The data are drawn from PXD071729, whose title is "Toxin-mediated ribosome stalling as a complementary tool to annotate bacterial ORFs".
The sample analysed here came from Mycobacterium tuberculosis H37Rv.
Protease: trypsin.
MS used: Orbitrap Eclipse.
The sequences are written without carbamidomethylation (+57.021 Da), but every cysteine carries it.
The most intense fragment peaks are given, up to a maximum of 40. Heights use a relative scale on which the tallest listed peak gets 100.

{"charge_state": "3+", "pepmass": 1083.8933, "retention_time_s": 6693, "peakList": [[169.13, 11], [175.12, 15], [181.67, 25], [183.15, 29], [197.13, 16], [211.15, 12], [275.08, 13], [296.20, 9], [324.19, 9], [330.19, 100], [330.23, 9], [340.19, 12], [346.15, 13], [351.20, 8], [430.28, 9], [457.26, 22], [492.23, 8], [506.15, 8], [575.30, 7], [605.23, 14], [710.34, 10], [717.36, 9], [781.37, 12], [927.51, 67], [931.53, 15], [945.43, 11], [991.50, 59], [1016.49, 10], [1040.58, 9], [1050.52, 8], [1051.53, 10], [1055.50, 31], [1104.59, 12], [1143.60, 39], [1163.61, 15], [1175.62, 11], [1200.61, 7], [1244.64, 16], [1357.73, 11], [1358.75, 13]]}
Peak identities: {"175.12": "y1", "296.20": "internal-PVV", "430.28": "y4", "457.26": "y9-H2O++", "931.53": "y9", "1050.52": "b11", "1143.60": "y11", "1163.61": "b12", "1244.64": "y12", "1357.73": "y13"}
What it could be: {"LLTHSPDTAGGLMTSDPVVLTPDTSIAEALAR": "high"}
Modifications: none
Elemental formula: C140H233N37O49S
Matched intensity: 22%
Bonds covered: 8 of 31
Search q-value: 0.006
Organism: Mycobacterium tuberculosis
Order not fixed by the main ion series: L1-G11, M13-V19, P22-D23, T24-E28, A29-A31